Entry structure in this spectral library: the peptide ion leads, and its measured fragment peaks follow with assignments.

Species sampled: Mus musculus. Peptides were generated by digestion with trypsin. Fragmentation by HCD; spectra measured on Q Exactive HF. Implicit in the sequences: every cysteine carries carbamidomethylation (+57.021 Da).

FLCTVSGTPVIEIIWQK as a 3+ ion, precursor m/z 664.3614
147.113   187 [y1], 157.134   200, 159.092   316 [imm(W)], 169.134   658 [int(PV-28)], 173.129   208 [int(TV-28)],
175.120   156, 185.129   278, 197.129   518 [int(PV)], 199.181   123, 201.123   94 [int(TV)],
215.139   259 [int(IE-28)], 233.165   508 [a2], 242.151   405, 243.133   355 [int(IE)], 244.075   117,
257.162   153 [y2-18], 258.144   264 [y2-17], 261.159   205 [b2], 270.180   117, 275.172   250 [y2],
298.118   143, 300.170   107 [int(IW)], 303.953   158, 310.214   144 [int(PVI)], 313.223   202,
315.145   286 [int(WQ)], 341.220   173, 343.144   148, 356.219   247 [int(IEI)], 421.191   150 [b3],
424.702   106, 439.254   203 [int(PVIE)], 448.231   117, 461.251   887 [y3], 501.242   115,
542.298   104 [int(EIIW)], 552.340   194 [int(PVIEI)], 561.318   170, 562.250   157, 563.346   166,
574.336   505 [y4], 603.296   204 [b5-18], 621.304   110 [b5], 656.362   98, 674.403   154,
675.345   139, 687.421   537 [y5], 790.368   166, 798.443   107, 802.463   204,
816.463   728 [y6], 830.388   127, 848.401   326 [b8-18], 866.416   135 [b8], 873.496   501,
923.528   108, 929.548   999 [y7], 931.538   96, 937.437   191, 986.581   659,
1028.619   227 [y8], 1044.520   120 [b10-18], 1125.670   346 [y9], 1142.672   303
Certainty: almost certain, 99%